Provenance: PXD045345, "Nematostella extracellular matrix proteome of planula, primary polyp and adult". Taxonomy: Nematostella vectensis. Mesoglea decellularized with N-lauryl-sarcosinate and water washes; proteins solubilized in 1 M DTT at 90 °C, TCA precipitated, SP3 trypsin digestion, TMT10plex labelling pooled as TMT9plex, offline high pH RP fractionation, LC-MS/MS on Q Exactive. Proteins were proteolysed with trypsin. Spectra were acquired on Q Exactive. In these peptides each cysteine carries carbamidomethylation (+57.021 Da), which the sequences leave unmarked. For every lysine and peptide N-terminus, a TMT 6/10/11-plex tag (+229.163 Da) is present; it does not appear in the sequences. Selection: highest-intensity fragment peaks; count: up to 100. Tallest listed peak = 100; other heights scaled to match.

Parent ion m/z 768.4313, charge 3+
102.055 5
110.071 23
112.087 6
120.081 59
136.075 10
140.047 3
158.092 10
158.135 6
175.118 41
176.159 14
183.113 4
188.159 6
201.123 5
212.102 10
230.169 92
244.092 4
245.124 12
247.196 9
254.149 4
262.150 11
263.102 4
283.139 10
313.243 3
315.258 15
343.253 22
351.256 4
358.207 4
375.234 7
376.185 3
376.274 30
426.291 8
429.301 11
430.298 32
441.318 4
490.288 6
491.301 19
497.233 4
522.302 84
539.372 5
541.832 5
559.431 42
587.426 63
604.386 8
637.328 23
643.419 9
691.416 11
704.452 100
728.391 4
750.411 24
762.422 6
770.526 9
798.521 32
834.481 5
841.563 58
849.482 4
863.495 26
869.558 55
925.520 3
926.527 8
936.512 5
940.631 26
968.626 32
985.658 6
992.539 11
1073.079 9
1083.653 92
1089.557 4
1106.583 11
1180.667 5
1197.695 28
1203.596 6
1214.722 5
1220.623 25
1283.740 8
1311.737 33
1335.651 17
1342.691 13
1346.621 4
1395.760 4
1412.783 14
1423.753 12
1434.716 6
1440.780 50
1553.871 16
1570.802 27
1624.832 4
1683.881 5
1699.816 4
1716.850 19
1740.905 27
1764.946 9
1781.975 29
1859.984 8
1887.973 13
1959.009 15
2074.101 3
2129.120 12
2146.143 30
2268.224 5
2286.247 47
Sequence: KPNAVDNNELLDFLSR, secure
Mods: only the fixed ones; Error: +1.5 ppm; Explained intensity: 65%; From protein: C2 domain-containing protein (NEMVEDRAFT_v1g91324, A7RS41); Location: 630-645; Organism: Nematostella vectensis
Ions assigned: E immonium 102.055 | R-NH3 immonium 112.087 | F immonium 120.081 | y1-NH3 158.092 | y1 175.118 | LS-H2O internal 183.113 | LS internal 201.123 | PN internal 212.102 | intact tag 230.169 | NE internal 244.092 | y2-NH3 245.124 | y2 262.150 | DF internal 263.102 | PNA internal 283.139 | y3-NH3 358.207 | y3 375.234 | LDF internal 376.185 | PNAVD internal 497.233 | y4 522.302 | a1 559.431 | b1 587.426 | y5 637.328 | y6 750.411 | prec-H2O^3 762.422 | a3 770.526 | b3 798.521 | a4 841.563 | y7 863.495 | b4 869.558 | a5 940.631 | b5 968.626 | y8 992.539 | b6 1083.653 | y9-NH3 1089.557 | y9 1106.583 | b7-NH3 1180.667 | b7 1197.695 | y10-NH3 1203.596 | y10 1220.623 | a8 1283.740 | b8 1311.737 | y11 1335.651 | a9 1412.783 | b9-NH3 1423.753 | y12 1434.716 | b9 1440.780 | b10 1553.871 | y15-NH3 1699.816 | y15 1716.850 | b12-NH3 1764.946 | b12 1781.975